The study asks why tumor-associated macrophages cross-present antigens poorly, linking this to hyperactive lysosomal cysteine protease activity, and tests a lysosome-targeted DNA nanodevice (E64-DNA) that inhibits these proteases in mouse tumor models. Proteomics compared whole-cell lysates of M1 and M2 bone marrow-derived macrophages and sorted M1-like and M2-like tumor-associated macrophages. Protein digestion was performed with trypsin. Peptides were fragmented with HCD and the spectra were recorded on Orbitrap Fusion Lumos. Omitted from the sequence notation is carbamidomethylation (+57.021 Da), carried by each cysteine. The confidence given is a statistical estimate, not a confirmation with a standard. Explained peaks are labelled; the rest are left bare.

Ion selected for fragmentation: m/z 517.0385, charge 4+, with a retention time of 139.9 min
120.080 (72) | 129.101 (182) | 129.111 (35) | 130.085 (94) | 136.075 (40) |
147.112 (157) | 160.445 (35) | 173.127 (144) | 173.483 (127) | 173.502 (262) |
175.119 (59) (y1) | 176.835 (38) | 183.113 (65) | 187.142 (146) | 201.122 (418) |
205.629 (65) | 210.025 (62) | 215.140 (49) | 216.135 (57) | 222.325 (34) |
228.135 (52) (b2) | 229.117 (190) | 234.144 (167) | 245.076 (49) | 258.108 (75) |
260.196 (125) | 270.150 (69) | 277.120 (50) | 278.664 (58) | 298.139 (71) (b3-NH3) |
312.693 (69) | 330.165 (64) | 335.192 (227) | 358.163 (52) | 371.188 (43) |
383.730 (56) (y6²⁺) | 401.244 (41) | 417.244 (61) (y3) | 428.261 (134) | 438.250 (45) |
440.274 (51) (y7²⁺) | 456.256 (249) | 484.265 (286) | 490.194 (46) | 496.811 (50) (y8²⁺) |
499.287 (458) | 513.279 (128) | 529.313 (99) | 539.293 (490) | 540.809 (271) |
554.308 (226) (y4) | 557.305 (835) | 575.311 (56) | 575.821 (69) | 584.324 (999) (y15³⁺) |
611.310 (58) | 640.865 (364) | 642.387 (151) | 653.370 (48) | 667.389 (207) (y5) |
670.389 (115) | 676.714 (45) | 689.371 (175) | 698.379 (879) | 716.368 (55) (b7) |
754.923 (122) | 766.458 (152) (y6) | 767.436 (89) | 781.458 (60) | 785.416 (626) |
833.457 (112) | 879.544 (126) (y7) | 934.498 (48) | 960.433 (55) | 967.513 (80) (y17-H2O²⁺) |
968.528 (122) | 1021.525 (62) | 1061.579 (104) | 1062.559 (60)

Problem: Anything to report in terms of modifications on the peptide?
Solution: No, there is none to report.

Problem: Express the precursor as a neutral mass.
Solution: M = (m/z − 1.00728) × 4 = 2064.125 Da.

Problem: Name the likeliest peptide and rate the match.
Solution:
- LNSGKDTIEDILVLHLER, probability 0.99